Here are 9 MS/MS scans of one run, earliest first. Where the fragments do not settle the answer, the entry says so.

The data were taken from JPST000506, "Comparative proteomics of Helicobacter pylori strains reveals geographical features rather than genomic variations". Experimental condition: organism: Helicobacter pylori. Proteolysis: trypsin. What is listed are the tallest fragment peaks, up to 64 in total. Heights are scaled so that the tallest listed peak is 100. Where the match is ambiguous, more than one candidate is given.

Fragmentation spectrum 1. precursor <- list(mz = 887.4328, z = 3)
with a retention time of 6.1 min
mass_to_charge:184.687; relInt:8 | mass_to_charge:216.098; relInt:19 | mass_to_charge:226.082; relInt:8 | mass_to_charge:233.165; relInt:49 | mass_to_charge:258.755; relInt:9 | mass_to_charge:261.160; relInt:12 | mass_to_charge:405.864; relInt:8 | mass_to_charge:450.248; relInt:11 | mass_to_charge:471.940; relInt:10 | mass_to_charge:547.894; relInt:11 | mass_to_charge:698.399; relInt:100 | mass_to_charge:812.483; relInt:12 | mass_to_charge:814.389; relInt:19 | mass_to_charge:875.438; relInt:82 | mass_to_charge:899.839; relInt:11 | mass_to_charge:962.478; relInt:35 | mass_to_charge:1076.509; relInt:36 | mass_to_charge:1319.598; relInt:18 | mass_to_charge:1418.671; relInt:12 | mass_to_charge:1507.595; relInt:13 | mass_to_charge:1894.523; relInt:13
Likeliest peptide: LSDDVQGVLVSQVDENSPAEQAGFR (confidence 45%) or LSDDVQGVLVSQVNENSPAEQAGFR selected as M+1 (confidence 15%)
More than one peptide fits the precursor and some of the fragments.
Peaks accounted for (best match):
* 450.25 = y4+
* 875.44 = y8+
* 962.48 = y9+
* 1076.51 = y10+
* 814.39 = b8+

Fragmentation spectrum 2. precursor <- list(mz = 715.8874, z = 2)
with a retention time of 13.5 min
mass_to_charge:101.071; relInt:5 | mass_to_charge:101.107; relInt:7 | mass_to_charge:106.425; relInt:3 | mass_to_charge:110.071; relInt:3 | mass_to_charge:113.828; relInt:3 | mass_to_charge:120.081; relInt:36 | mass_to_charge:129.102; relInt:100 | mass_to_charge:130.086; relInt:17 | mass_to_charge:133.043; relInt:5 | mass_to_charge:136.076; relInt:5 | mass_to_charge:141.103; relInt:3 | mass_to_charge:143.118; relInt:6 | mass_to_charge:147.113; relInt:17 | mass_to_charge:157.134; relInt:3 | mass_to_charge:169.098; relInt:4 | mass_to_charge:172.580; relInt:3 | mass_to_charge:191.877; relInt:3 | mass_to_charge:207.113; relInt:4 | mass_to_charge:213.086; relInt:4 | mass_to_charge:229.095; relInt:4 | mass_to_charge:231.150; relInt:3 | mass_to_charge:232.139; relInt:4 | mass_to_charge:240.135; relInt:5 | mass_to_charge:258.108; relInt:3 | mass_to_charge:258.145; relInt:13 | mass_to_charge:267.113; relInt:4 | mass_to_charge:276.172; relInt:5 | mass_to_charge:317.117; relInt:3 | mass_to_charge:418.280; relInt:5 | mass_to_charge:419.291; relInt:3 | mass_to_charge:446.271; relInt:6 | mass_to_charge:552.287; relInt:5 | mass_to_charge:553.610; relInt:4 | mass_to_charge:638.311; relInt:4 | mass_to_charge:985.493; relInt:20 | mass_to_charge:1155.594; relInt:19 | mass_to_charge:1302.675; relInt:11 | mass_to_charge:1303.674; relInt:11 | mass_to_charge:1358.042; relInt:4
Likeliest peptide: KFGISFLSFQEK (confidence 90%)
Peaks accounted for:
* 147.11 = y1+
* 638.31 = y5+
* 985.49 = y8+
* 1155.59 = y10+
* 1302.68 = y11+
* 276.17 = b2+
* 446.27 = b4+
* 129.10 = y1-H2O+
* 130.09 = y1-NH3+
* 258.15 = y2-H2O+
* 101.11 = a1+
* 418.28 = a4+
* 258.11 = internal-QE
* 101.07 = imm(Q)
* 120.08 = imm(F)
* 1303.67 = y11+ isotope

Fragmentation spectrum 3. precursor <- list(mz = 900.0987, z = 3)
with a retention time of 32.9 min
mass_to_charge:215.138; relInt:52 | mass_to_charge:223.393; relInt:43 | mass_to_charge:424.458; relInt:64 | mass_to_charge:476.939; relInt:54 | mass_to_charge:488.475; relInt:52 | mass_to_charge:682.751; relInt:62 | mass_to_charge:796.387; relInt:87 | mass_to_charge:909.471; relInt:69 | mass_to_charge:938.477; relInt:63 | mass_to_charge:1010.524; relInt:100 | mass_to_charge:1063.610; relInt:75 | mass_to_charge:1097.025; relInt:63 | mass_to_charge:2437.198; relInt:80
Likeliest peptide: ELGVAC(cam)VDIGGETC(cam)NLTIYSGNSIR (confidence 60%)
Peaks accounted for:
* 796.39 = y7+
* 909.47 = y8+
* 1010.52 = y9+
* 215.14 = a2+

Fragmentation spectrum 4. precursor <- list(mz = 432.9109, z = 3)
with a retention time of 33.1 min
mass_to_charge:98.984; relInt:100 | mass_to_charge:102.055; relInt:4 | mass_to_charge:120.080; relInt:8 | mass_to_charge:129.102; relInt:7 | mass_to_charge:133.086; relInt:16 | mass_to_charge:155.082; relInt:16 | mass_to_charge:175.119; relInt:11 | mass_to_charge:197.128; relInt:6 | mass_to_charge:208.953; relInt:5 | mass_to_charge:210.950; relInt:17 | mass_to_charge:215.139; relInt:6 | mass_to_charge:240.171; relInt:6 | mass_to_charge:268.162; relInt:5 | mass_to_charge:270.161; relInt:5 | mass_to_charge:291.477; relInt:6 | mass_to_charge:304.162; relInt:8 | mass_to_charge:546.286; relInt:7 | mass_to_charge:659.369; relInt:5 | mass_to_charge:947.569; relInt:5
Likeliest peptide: ELPGIQLLEER (confidence 45%) or ELPGLQLLEER (confidence 45%)
I/L variants: identical fragment masses.
Peaks accounted for (best match):
* 175.12 = y1+
* 304.16 = y2+
* 546.29 = y4+
* 659.37 = y5+
* 102.06 = a1+
* 215.14 = a2+

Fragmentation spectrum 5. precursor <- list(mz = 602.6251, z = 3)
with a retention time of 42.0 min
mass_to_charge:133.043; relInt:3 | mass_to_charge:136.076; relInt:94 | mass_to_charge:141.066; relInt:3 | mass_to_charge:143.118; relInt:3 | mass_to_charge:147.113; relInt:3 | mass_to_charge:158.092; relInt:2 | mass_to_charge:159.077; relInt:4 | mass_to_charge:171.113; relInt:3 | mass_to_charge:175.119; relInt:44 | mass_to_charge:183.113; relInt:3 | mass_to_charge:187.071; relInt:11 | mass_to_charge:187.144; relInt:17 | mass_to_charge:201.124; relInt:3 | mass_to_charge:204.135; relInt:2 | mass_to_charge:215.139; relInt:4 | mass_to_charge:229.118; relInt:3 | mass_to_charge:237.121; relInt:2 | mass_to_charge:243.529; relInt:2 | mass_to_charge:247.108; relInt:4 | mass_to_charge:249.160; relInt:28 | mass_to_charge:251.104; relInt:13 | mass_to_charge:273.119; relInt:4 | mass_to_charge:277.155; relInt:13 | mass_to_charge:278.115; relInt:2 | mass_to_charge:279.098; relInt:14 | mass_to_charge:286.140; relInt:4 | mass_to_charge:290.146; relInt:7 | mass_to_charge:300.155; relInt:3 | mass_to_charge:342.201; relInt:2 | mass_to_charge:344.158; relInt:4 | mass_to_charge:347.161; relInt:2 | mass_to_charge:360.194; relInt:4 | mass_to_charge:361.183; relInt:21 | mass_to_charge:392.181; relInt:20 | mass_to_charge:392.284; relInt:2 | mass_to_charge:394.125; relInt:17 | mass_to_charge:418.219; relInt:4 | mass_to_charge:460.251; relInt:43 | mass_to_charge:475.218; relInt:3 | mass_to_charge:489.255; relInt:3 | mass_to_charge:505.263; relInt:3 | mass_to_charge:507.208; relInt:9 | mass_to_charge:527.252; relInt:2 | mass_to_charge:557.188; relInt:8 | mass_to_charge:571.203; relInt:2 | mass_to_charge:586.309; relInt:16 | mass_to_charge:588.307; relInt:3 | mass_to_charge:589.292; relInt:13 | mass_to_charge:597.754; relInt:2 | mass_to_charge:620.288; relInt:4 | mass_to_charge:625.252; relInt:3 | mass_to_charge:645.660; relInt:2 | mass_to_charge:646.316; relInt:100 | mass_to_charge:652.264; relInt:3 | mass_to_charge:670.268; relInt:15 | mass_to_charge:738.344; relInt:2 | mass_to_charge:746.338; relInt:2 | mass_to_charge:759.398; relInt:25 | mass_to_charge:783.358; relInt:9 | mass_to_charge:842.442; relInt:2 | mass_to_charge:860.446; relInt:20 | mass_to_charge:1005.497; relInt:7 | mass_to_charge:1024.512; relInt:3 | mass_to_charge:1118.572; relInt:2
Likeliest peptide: LYDYDLYTLGEVADR (confidence 99%)
Peaks accounted for:
* 175.12 = y1+
* 290.15 = y2+
* 361.18 = y3+
* 460.25 = y4+
* 589.29 = y5+
* 646.32 = y6+
* 759.40 = y7+
* 860.45 = y8+
* 277.16 = b2+
* 392.18 = b3+
* 670.27 = b5+
* 783.36 = b6+
* 158.09 = y1-NH3+
* 273.12 = y2-NH3+
* 344.16 = y3-NH3+
* 842.44 = y8-H2O+
* 1005.50 = y9-H2O+
* 652.26 = b5-H2O+
* 249.16 = a2+
* 143.12 = internal-LG-CO
* 159.08 = internal-GE-CO
* 171.11 = internal-LG
* 187.07 = internal-GE
* 187.14 = internal-TL-CO
* 201.12 = internal-DL-CO
* 215.14 = internal-TL
* 229.12 = internal-DL
* 251.10 = internal-YD-CO
* 279.10 = internal-YD
* 286.14 = internal-GEV
* 300.16 = internal-LGE
* 394.13 = internal-DYD
* 507.21 = internal-DYDL
* 557.19 = internal-YDYD
* 136.08 = imm(Y)

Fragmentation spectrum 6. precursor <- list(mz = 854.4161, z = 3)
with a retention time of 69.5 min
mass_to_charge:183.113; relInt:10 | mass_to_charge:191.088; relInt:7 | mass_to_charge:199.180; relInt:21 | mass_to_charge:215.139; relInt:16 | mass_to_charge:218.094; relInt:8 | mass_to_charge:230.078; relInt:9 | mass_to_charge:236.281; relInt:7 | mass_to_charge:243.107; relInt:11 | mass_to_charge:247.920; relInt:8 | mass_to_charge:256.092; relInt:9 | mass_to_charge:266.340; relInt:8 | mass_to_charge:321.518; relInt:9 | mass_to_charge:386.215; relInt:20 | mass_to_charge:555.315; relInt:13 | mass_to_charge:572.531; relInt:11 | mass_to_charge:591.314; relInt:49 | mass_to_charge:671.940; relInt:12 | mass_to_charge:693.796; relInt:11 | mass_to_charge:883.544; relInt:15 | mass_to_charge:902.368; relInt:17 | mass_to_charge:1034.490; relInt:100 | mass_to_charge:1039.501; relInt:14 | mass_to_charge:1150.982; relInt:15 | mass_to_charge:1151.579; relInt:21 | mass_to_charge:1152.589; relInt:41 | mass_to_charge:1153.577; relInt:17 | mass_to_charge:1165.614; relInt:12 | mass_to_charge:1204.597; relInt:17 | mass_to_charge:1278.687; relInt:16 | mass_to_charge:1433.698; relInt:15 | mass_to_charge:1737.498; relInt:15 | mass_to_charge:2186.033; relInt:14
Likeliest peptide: DAC(cam)EAGANIIITGAGLPTNMPEFAK (confidence 90%)
Peaks accounted for:
* 183.11 = y3++
* 591.31 = y5+
* 1034.49 = y9+
* 1204.60 = y11+
* 1433.70 = y14+
* 902.37 = b9+
* 243.11 = internal-GAN

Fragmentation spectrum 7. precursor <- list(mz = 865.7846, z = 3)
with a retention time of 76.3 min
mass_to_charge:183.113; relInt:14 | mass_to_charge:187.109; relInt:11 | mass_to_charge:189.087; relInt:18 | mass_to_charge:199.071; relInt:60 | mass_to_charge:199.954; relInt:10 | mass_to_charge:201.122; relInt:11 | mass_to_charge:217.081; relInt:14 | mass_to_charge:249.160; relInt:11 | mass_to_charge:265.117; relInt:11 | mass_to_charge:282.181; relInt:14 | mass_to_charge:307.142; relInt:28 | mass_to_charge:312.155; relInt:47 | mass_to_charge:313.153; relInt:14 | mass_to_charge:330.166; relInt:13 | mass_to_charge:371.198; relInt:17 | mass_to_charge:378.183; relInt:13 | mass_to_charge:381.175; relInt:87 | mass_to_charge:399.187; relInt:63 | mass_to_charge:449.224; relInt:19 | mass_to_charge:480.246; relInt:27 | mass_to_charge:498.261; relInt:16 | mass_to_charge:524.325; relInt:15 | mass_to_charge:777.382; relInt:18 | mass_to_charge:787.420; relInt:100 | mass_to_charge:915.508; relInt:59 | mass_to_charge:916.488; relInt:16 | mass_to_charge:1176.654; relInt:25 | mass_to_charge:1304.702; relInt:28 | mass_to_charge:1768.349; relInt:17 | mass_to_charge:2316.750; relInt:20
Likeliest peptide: ESLSVLYEEQLEFLKPQIAAC(cam)K (confidence 90%)
Peaks accounted for:
* 307.14 = y2+
* 378.18 = y3+
* 449.22 = y4+
* 787.42 = y7+
* 915.51 = y8+
* 1304.70 = y11+
* 217.08 = b2+
* 330.17 = b3+
* 199.07 = b2-H2O+
* 312.16 = b3-H2O+
* 399.19 = b4-H2O+
* 498.26 = b5-H2O+
* 189.09 = a2+
* 183.11 = internal-SL-H2O
* 187.11 = internal-SV
* 201.12 = internal-SL

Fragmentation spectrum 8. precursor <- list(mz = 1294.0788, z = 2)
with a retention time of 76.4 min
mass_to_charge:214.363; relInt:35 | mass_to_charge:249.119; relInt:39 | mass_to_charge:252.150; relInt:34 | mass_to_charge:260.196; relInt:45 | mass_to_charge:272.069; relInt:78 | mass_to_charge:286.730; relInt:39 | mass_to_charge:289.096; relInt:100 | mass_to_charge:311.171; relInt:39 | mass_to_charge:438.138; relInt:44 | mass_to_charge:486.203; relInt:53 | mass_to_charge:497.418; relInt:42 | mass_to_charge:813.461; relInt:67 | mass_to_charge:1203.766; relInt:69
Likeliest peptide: QC(cam)ITTENC(cam)FDNYDLYLNYIK (confidence 60%)
Peaks accounted for:
* 260.20 = y2+
* 813.46 = y6+
* 289.10 = b2+
* 272.07 = b2-NH3+
* 486.20 = b4-NH3+

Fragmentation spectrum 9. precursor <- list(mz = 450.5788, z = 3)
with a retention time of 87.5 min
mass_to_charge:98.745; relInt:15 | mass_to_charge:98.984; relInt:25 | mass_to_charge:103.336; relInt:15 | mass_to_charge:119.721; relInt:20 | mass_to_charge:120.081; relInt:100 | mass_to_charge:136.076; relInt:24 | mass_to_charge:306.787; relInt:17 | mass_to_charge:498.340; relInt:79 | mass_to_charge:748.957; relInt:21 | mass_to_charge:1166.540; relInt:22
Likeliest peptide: DSFANFGILLPR (confidence 60%)
Peaks accounted for:
* 498.34 = y4+
* 120.08 = imm(F)